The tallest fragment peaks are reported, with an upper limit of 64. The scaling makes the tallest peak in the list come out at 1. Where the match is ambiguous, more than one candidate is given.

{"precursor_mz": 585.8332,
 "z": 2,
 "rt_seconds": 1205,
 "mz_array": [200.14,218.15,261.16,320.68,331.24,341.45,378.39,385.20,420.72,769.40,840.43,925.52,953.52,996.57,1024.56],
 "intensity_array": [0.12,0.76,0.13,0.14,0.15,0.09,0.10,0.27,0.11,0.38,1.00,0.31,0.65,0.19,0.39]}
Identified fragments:
200.14	y2-H2O+
218.15	y2+
320.68	b6++
331.24	y3+
385.20	b7++
420.72	b8++
769.40	b7+
840.43	b8+
925.52	a9+
953.52	b9+
996.57	a10+
1024.56	b10+
Candidates, best first:
1. RVANQAEAIAK, firm
PTMs: none | Precursor mass error: +0.2 ppm | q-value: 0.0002 | From protein: Histidinol dehydrogenase (hisD, O66976) | Order not fixed by the main ion series: R1-A6

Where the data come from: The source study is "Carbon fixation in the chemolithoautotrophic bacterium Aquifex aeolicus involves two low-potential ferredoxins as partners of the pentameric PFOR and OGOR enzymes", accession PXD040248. The sample was sourced from Aquifex aeolicus. Sample conditions: strain: VF5; material: cells; medium: SME mineral medium with thiosulfate under H2/CO2; time: late exponential phase; extract: total protein extract (5% SDS), S-Trap digestion. Digested with trypsin. Fragmentation: HCD; instrument: Q Exactive.